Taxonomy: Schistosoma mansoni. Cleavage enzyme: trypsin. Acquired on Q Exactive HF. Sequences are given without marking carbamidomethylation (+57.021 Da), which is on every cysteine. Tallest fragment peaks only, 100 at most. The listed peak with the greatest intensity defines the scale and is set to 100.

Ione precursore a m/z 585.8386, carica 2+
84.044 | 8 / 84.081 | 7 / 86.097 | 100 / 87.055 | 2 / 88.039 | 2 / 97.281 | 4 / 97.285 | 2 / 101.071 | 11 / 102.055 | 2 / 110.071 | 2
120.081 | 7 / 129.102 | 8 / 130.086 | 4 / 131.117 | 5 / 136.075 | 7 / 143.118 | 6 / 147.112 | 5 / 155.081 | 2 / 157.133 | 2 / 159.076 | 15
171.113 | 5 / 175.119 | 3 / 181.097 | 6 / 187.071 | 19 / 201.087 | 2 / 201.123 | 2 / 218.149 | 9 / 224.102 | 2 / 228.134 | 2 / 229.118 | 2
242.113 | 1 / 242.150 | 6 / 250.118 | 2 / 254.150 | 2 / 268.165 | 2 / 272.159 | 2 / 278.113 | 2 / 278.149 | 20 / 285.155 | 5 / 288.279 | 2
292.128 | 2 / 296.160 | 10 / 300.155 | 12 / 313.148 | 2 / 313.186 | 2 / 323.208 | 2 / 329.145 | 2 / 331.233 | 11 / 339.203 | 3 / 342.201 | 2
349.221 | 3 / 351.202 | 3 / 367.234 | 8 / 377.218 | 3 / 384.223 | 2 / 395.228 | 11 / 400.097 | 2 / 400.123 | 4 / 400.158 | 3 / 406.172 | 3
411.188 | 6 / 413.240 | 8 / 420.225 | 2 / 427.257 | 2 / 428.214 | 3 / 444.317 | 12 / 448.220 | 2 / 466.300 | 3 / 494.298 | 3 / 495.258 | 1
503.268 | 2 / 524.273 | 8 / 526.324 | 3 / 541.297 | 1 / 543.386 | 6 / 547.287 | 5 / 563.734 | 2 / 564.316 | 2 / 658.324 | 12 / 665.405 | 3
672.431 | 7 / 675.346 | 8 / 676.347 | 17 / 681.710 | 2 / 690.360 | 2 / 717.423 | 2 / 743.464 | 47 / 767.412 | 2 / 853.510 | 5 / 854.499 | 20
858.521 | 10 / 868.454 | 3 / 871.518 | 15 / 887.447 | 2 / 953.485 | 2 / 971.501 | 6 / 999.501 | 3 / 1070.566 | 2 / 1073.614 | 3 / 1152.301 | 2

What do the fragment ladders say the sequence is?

Precursor neutral mass is 1169.663 Da (m/z 585.8386, charge state 2+).

The y series is read from the C-terminus and starts from water plus a proton (19.018):
y1 147.112: +128.094 = K
y2 218.149: +71.037 = A
y3 331.233: +113.084 = L/I
y4 444.317: +113.084 = L/I
y5 543.386: +99.069 = V
y6 672.431: +129.045 = E
y7 743.464: +71.033 = A
y8 871.518: +128.054 = Q
From the last y ion to the intact peptide (MH+): 299.15 = a gap that may be L/I + W (this step gives no order)

b ladder as read from the N-terminus, with a proton (1.007) as the base:
b? 187.071: +186.064 = a gap that may be W, or A + D, or E + G (this step gives no order)
b? 300.155: +113.084 = L/I
b? 428.214: +128.059 = Q

That gives [186.064 Da]LQAEVLLAK; these steps do not settle the rest. Leu and Ile weigh the same, so both are written L.

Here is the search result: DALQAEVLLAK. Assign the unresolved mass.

186.064 = DA (calculated 186.064)
Its calculated mass is 1169.666 Da, and the precursor gives 1169.663.

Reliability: high
Peak labels: imm E-H2O = 84.044; imm K-NH3 = 84.081; imm L/I = 86.097; a1 = 88.039; imm Q = 101.071; imm E = 102.055; y1-H2O = 129.102; y1-NH3 = 130.086; y1 = 147.112; a2 = 159.076; b2 = 187.071; int AE = 201.087; y2-NH3 = 201.123; y2 = 218.149; int EV = 229.118; int LQ = 242.150; a3 = 272.159; b3 = 300.155; int ALQ = 313.186; int QAE = 329.145; y3 = 331.233; int EVL = 342.201; int ALQA = 384.223; b4-NH3 = 411.188; int AEVL = 413.240; y8-H2O(2+) = 427.257; b4 = 428.214; y4 = 444.317; y5 = 543.386; y6 = 672.431; y7 = 743.464; y8-H2O = 853.510; y8-NH3 = 854.499; y8 = 871.518